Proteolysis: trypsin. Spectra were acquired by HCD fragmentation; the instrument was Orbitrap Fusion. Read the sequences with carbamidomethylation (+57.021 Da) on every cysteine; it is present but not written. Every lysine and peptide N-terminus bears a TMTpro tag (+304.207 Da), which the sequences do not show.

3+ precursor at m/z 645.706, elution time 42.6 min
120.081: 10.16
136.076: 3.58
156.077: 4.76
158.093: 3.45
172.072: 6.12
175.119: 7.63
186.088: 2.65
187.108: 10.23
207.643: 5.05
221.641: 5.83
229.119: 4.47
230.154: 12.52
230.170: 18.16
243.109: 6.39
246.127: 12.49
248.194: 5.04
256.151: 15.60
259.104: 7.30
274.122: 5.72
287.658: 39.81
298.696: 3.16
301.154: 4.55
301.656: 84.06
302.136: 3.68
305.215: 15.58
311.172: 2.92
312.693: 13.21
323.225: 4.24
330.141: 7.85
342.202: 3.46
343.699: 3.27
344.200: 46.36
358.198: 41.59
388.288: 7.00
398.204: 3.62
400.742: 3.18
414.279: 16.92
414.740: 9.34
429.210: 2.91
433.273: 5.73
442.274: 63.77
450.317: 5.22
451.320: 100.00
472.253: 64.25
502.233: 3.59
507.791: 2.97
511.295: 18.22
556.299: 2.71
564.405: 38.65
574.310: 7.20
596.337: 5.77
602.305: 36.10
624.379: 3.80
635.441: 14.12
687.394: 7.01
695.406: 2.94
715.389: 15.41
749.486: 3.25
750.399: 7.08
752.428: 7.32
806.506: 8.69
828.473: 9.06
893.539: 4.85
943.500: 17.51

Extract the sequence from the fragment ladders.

Neutral precursor mass: 1934.096 Da, from m/z 645.706 at charge 3+.

y-ion ladder, read starting at the C-terminus, from H2O plus a proton (19.018):
y1 451.320: +432.302 = K(+304.21)
y2 564.405: +113.085 = L/I
y3 635.441: +71.036 = A
y4 749.486: +114.045 = N
y5 806.506: +57.020 = G
y6 893.539: +87.033 = S
Subtract the last y ion from the whole peptide (MH+): 1041.56 = a stretch that the mass alone does not identify

b ladder as read from the N-terminus, with a proton (1.007) as the base:
b1 442.274: +441.267 = H with the terminal +304.21
b2 602.305: +160.031 = C(+57.02)
b3 715.389: +113.084 = L/I
b4 828.473: +113.084 = L/I
b5 943.500: +115.027 = D

Across the two ladders, b 943.500 to the complement of y 893.539: 99.07 = V

The peptide comes out as HCILDVSGNAIK, calculated mass 1934.090 Da. These steps cannot tell L from I.

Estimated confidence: almost certain
Matched peaks:
m/z 158.093: int NA-28
m/z 172.072: int GN
m/z 186.088: int NA
m/z 187.108: int VS
m/z 221.641: b1^2+
m/z 229.119: int LD
m/z 243.109: int GNA
m/z 246.127: int CI-28
m/z 259.104: int SGN
m/z 274.122: int CI
m/z 301.656: b2^2+
m/z 302.136: int DVS
m/z 305.215: intact tag
m/z 330.141: int SGNA
m/z 342.202: int ILD
m/z 358.198: b3^2+
m/z 414.279: a1
m/z 414.740: b4^2+
m/z 442.274: b1
m/z 451.320: y1
m/z 472.253: b5^2+
m/z 502.233: int CILD
m/z 556.299: b7-18^2+
m/z 564.405: y2
m/z 574.310: a2
m/z 602.305: b2
m/z 635.441: y3
m/z 687.394: a3
m/z 715.389: b3
m/z 749.486: y4
m/z 806.506: y5
m/z 828.473: b4
m/z 893.539: y6
m/z 943.500: b5